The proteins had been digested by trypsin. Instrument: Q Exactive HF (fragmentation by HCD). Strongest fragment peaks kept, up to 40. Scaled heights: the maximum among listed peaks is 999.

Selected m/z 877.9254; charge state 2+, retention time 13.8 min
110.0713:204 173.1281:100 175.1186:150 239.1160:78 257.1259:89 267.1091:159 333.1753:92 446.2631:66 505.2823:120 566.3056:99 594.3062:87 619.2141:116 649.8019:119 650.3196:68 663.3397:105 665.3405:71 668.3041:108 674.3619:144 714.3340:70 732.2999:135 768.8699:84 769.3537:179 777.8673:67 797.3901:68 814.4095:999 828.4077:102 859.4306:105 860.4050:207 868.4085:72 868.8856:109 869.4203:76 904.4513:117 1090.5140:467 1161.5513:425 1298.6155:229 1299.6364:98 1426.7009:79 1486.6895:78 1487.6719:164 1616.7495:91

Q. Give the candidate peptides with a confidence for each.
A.
1. TVQQHAGETEPVATMR, 99%

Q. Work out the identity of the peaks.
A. 110.0713 -> Imm-H; 173.1281 -> a2; 175.1186 -> y1; 257.1259 -> internal QQ; 649.8019 -> y12++; 665.3405 -> b6; 674.3619 -> y6; 768.8699 -> y14-H2O++; 769.3537 -> y14-NH3++; 777.8673 -> y14++; 869.4203 -> parent-NH3++; 904.4513 -> y8; 1090.5140 -> y10; 1161.5513 -> y11; 1298.6155 -> y12